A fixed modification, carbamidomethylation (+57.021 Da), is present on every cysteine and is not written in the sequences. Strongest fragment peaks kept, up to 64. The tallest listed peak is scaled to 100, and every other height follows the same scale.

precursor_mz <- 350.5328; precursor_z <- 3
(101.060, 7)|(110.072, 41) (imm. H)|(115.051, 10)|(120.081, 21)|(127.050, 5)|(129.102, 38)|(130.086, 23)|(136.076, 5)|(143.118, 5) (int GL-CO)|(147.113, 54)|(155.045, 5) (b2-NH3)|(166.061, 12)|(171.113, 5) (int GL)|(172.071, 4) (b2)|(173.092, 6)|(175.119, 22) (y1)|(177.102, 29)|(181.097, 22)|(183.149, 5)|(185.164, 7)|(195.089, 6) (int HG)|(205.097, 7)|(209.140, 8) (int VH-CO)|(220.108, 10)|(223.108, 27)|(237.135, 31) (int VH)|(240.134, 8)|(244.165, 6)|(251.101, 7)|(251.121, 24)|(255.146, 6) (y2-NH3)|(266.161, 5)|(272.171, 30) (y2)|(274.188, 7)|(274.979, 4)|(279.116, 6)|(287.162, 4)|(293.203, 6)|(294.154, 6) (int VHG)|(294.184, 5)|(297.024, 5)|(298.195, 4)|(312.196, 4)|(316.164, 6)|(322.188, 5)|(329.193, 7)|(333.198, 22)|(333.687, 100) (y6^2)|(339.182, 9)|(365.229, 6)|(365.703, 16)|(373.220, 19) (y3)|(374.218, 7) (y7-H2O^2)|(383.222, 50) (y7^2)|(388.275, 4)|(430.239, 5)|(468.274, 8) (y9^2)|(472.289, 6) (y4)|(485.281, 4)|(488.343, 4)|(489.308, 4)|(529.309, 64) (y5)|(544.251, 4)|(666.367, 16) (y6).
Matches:
* NGLVHGVTPR (confident)
PTMs: none | Formula: C45H76N16O13 | Bonds covered: 9 of 9 | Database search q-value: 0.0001 | Protein: Protein Jumonji (Jarid2, Q62315) | Taxon: Mus musculus | Stretches of unproven order: none

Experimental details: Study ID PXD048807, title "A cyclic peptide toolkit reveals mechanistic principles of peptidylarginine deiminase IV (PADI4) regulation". The sample analysed here came from Mus musculus. The sample: strain: E14 mouse embryonic stem cells; material: cell lysate; genotype: stable expression of human PADI4; extract: cyclic peptide pull-down. The proteins were cleaved with trypsin. Instrument used: Q Exactive. Fragmentation used: HCD.